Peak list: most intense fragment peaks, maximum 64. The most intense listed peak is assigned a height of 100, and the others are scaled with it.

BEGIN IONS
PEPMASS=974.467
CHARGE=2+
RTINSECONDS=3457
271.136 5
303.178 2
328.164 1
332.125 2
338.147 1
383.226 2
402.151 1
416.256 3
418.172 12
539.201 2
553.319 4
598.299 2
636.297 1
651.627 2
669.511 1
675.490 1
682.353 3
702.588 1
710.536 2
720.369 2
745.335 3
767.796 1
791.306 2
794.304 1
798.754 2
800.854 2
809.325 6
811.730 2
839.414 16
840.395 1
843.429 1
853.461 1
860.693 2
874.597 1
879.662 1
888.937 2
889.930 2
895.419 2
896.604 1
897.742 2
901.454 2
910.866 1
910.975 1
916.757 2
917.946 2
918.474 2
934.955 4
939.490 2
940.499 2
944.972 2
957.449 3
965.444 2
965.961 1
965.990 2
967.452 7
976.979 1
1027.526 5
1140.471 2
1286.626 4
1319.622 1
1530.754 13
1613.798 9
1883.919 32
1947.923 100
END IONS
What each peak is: 303.178 y2 +QR, 416.256 y3 +L, 553.319 y4 +H, 682.353 y5 +E, 939.490 y8 +VSA, 1286.626 y11 +M[Oxidation]LS, 1530.754 y13 +PF, 839.414 y14^2+ +M[Oxidation], 888.937 y15^2+ +V, 271.136 b3 +NGV, 418.172 b4 +M[Oxidation], 809.325 b7 +PFM[Oxidation], 1613.798 y14-CH4SO, 791.306 b7-H2O, 965.444 p-H2O^2+, 965.961 p-NH3^2+, 1947.923 p, 940.499 y8 M+1
Peptide call: NGVM[Oxidation]PFM[Oxidation]LSVSAEHLQR
Probability: 99%
PTMs: oxidation on M4 and oxidation on M7 | Matched intensity: 62% | Backbone bonds with an ion: 10 of 16 | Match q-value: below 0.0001 | Protein: NLR family pyrin domain containing 8 (NLRP8, E1BL33) | Protein positions: 40-56 | Protein's organism: Bos taurus | Residues whose order the peaks leave open: N1-G2, P5-F6, L8-S9, V10-A12, Q16-R17

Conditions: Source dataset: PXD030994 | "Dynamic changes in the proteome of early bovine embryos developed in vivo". Organism of origin: Bos taurus. The sample: strain: Holstein (donor dams); material: pooled embryos; setting: developed in vivo; time: blastocyst. Digested with trypsin. MS used: timsTOF Pro.